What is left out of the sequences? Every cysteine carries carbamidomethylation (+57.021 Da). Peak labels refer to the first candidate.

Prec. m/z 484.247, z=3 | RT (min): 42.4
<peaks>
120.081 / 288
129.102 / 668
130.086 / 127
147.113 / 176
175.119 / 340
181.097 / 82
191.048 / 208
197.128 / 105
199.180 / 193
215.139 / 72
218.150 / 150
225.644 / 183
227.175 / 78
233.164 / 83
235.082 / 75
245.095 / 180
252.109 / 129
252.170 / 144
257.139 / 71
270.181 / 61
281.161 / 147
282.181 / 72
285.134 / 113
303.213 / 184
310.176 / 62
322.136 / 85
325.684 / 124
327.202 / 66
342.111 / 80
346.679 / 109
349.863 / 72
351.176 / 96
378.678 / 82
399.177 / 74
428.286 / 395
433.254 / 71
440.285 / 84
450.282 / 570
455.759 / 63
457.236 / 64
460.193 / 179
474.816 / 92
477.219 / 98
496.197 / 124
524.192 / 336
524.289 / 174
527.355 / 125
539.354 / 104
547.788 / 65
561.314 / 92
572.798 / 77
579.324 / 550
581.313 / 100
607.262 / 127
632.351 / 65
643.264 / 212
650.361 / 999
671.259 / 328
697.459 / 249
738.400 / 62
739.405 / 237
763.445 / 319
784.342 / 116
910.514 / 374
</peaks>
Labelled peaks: y1 at 175.119 | y2 at 303.213 | y3 at 450.282 | y3(2+) at 225.644 | y4 at 579.324 | y5 at 650.361 | y5(2+) at 325.684 | y6 at 763.445 | y7 at 910.514 | y7(2+) at 455.759 | y8(2+) at 524.289 | y8(3+) at 349.863 | y9(2+) at 581.313 | b1 at 191.048 | y3-17 at 433.254 | y4-18 at 561.314 | y4-18(2+) at 281.161 | y5-18 at 632.351 | y9-17(2+) at 572.798 | b4-64 at 477.219 | b4-17 at 524.192 | b5-17 at 671.259 | b6-17 at 784.342 | internal NH at 252.109 | internal HF-28 at 257.139 | internal HF at 285.134 | internal VNH at 351.176 | internal NHF at 399.177 | immonium F at 120.081
Possible sequences:
  (carb)-M(ox)VNHFIAEFKR | very high, 99%
Modifications: carbamylation on the N-terminus and oxidation on M1
Elemental formula: C65H99N19O17S
Intensity explained: 57%
Bond coverage: 10 of 10
Taxon: Homo sapiens
Measured neutral mass: 1449.719 Da

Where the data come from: Organism(s): Homo sapiens. Experimental condition: clinical group: histologically normal; time: fetal; material: testis; extract: basic reversed-phase peptide fractionation; method: basic reversed-phase fractionation, LTQ Orbitrap Elite; fraction: 01. Protease: trypsin. Fragmentation by HCD.